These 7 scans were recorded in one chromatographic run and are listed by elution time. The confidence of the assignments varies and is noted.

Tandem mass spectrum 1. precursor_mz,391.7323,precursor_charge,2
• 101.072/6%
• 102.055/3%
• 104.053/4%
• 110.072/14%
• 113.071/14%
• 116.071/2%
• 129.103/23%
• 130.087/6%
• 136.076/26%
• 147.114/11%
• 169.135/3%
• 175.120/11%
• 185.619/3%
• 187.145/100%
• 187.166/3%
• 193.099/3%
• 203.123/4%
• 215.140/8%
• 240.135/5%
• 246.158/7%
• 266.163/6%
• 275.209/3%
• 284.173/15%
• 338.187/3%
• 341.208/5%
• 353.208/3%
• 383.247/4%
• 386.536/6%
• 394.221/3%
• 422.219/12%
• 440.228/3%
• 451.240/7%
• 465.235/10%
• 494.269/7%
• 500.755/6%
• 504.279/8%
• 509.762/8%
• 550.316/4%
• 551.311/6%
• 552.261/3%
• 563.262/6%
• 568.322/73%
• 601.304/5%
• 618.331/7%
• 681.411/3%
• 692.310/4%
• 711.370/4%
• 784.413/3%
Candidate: TIGQVHK (98%)
Modified residues: none
Molecular formula: C34H59N11O10
Cleavages seen: 5 of 6
Fragment annotation: 147.11 [y1] | 284.17 [y2] | 383.25 [y3] | 568.32 [y5] | 681.41 [y6] | 341.21 [y6++] | 215.14 [b2] | 129.10 [y1-H2O] | 130.09 [y1-NH3] | 266.16 [y2-H2O] | 187.15 [a2] | 422.22 [int GQVH] | 101.07 [imm(Q)] | 110.07 [imm(H)]

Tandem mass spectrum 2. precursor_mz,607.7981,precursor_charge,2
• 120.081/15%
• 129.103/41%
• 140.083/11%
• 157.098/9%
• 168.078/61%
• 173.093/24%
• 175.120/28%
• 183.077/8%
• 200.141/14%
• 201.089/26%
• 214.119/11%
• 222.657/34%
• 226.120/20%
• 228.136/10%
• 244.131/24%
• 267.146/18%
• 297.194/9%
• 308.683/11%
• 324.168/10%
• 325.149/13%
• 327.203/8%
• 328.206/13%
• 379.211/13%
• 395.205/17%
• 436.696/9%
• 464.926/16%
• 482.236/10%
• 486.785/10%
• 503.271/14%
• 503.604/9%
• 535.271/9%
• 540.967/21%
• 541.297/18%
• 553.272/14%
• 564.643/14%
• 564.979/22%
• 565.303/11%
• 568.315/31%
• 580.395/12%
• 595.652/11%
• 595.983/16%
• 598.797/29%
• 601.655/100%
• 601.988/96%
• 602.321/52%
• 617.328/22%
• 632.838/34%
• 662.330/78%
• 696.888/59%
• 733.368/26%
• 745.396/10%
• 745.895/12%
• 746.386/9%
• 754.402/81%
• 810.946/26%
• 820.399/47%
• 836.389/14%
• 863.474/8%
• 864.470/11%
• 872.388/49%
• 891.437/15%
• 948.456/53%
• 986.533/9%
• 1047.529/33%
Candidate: no peptide assigned

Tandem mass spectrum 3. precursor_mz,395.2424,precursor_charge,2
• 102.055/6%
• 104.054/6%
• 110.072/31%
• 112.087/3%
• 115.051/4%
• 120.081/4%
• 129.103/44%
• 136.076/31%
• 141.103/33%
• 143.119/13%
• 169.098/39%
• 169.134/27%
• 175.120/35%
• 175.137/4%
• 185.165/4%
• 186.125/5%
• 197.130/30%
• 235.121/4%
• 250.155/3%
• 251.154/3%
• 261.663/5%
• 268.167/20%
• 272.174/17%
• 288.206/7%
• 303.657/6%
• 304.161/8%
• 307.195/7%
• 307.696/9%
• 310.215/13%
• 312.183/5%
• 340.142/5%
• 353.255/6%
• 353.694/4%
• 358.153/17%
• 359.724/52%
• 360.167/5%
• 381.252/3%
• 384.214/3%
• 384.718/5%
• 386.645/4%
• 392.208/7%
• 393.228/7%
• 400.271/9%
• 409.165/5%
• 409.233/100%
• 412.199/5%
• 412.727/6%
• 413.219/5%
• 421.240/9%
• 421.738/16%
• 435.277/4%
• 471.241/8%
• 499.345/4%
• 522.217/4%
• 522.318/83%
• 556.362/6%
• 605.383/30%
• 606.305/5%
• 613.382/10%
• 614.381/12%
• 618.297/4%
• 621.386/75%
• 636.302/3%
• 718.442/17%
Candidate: APVLPHR (99%)
Modified residues: none
Molecular formula: C36H60N12O8
Cleavages seen: 6 of 6
Fragment annotation: 175.12 [y1] | 312.18 [y2] | 409.23 [y3] | 522.32 [y4] | 261.66 [y4++] | 621.39 [y5] | 718.44 [y6] | 359.72 [y6++] | 169.10 [b2] | 268.17 [b3] | 381.25 [b4] | 392.21 [y3-NH3] | 250.16 [b3-H2O] | 141.10 [a2] | 353.26 [a4] | 169.13 [int PV-CO] | 197.13 [int PV] | 235.12 [int PH] | 310.22 [int PVL] | 110.07 [imm(H)] | 112.09 [imm(R-NH3)]

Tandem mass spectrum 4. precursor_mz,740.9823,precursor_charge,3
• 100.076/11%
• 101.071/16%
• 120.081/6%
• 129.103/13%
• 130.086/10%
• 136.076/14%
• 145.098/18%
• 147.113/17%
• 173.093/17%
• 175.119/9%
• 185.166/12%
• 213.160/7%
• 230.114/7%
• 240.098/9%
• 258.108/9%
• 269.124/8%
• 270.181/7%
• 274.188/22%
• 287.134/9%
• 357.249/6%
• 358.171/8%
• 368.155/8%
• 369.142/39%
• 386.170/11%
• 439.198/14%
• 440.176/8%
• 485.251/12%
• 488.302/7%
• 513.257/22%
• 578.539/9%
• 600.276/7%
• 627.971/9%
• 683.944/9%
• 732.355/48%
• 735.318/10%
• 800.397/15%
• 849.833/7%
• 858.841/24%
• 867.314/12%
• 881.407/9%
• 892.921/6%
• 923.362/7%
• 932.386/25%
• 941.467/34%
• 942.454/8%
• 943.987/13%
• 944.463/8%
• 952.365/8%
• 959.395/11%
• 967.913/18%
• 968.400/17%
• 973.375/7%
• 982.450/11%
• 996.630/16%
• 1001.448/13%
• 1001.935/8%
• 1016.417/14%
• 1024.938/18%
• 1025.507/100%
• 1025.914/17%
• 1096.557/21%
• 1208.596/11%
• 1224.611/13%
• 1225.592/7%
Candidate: ATNAFGENYMETHNDVLEK plus a calcium ion in place of two protons (+37.947 Da), site not determined (40%); alternatively other (60%)
Fragment annotation: 147.11 [y1] | 488.30 [y4] | 858.84 [y14++] | 932.39 [y15++] | 967.91 [y16++] | 1024.94 [y17++] | 173.09 [b2] | 287.13 [b3] | 358.17 [b4] | 968.40 [b9] | 867.31 [b15++] | 973.38 [b17++] | 129.10 [y1-H2O] | 130.09 [y1-NH3] | 849.83 [y14-H2O++] | 923.36 [y15-H2O++] | 959.40 [y16-NH3++] | 1016.42 [y17-NH3++] | 269.12 [b3-H2O] | 145.10 [a2] | 120.08 [imm(F)] | 136.08 [imm(Y)]

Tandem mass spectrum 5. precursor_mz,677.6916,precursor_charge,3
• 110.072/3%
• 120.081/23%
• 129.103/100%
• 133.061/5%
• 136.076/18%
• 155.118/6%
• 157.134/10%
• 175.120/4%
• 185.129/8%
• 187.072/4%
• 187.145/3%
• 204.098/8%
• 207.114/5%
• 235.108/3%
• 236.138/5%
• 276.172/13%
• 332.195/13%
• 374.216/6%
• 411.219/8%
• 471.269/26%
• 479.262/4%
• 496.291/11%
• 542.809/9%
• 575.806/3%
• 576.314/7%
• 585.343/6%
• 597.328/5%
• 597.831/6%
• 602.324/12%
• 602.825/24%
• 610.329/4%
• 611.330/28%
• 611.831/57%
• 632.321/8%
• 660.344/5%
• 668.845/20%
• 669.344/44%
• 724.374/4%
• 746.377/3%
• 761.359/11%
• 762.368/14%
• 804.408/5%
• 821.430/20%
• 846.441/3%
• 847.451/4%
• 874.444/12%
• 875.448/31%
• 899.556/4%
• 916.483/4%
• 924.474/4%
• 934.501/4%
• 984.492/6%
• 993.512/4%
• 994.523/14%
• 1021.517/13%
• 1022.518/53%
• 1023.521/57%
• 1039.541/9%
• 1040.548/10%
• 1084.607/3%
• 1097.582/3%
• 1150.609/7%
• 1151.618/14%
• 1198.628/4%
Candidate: LAYDIEKTIYPNNPH[Oxidation]VK (35%); alternatively LAYDIEKTIYPNNP[Oxidation]HVK (5%); alternatively other (60%)
Fragment annotation (first sequence): 496.29 [y4] | 610.33 [y5] | 724.37 [y6] | 821.43 [y7] | 411.22 [y7++] | 984.49 [y8] | 1097.58 [y9] | 1198.63 [y10] | 185.13 [b2] | 576.31 [b5] | 934.50 [b8] | 129.10 [y1-H2O] | 479.26 [y4-NH3] | 804.41 [y7-NH3] | 916.48 [b8-H2O] | 157.13 [a2] | 110.07 [imm(H)] | 136.08 [imm(Y)]

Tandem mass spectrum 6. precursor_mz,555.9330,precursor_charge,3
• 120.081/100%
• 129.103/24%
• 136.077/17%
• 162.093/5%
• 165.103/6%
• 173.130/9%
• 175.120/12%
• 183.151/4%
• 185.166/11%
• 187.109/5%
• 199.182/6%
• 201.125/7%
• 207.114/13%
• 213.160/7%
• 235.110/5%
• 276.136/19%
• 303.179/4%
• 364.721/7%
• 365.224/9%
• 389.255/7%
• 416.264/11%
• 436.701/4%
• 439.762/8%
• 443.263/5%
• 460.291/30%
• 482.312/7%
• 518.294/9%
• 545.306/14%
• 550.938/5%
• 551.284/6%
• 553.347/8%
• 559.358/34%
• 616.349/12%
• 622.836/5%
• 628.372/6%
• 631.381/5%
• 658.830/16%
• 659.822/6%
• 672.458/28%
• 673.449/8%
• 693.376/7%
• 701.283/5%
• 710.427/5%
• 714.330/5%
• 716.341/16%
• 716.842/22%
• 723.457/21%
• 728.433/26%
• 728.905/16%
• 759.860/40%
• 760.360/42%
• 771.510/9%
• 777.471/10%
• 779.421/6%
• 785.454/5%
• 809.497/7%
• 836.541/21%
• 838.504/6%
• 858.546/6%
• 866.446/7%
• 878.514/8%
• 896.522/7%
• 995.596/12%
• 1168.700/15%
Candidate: FSDTDLVSYAEIQR with a sodium ion in place of a proton (+21.982 Da) (unlocalised) (90%)
Fragment annotation: 175.12 [y1] | 303.18 [y2] | 416.26 [y3] | 545.31 [y4] | 616.35 [y5] | 866.45 [y7] | 658.83 [y11++] | 716.34 [y12++] | 759.86 [y13++] | 235.11 [b2] | 701.28 [b6] | 207.11 [a2] | 120.08 [imm(F)] | 136.08 [imm(Y)] | 716.84 [y12++ isotope] | 760.36 [y13++ isotope]

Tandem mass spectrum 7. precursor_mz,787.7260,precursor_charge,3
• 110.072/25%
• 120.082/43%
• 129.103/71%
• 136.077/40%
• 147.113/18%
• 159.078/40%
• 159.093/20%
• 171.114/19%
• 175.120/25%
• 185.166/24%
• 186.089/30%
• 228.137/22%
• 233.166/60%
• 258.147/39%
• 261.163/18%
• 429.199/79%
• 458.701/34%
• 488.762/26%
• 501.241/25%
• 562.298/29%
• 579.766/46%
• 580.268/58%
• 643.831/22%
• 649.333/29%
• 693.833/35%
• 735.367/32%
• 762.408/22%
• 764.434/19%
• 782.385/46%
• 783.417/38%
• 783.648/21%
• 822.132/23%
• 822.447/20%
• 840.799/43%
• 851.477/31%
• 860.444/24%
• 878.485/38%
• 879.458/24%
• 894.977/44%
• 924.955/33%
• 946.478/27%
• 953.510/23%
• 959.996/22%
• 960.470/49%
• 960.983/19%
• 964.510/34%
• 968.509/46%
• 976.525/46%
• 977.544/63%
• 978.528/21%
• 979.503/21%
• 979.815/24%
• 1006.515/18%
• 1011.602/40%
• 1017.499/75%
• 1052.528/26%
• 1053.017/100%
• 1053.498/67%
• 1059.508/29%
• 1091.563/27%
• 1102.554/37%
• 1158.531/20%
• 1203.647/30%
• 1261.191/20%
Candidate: SAVANAEHNLELNPDELFVTR plus a sodium ion in place of a proton (+21.982 Da), site not determined (40%); alternatively other (60%)
Fragment annotation: 175.12 [y1] | 764.43 [y6] | 879.46 [y7] | 976.53 [y8] | 488.76 [y8++] | 1203.65 [y10] | 1052.53 [y18++] | 159.08 [b2] | 258.15 [b3] | 458.70 [b9++] | 1158.53 [b11] | 579.77 [b11++] | 110.07 [imm(H)] | 120.08 [imm(F)] | 580.27 [b11++ isotope]

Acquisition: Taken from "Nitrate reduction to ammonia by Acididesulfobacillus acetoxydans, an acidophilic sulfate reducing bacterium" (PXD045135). organism=Acididesulfobacillus acetoxydans. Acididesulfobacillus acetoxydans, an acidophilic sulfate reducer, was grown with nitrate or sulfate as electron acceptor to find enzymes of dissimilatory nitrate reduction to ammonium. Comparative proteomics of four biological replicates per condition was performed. Conditions of this sample: strain: DSM 29876; material: cells; medium: anoxic basal medium with glycerol and yeast extract; time: mid-exponential phase; treatment: nitrate as electron acceptor (20 mM nitrate). Digestion enzyme: trypsin. Recorded with HCD fragmentation (instrument: Orbitrap Exploris 480).